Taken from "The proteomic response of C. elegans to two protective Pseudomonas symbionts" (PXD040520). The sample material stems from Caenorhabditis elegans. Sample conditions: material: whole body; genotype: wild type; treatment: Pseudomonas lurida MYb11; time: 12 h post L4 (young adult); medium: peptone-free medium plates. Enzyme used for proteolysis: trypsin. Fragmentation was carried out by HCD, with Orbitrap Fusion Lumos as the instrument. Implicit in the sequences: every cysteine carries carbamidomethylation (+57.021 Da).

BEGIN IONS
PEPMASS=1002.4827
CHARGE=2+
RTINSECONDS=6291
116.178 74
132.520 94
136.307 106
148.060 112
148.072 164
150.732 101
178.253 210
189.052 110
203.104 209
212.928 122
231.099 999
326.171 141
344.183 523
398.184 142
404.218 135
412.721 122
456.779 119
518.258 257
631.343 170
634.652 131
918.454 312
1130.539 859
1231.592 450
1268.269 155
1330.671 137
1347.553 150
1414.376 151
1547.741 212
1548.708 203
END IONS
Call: TEIIGCVTPDGTEINAGEK
Confidence: 0.99
Mods: only the fixed ones | Error: -0.4 ppm | Explained intensity: 63% | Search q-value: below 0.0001 | Order not fixed by the main ion series: T1-E2, I4-C6, P9-D10, G11-E13, A16-K19
Marked peaks:
- 203.104: a2
- 231.099: b2
- 326.171: b3-H2O
- 344.183: b3
- 404.218: y4
- 518.258: y5
- 631.343: y6
- 918.454: y9
- 1130.539: y11
- 1231.592: y12
- 1330.671: y13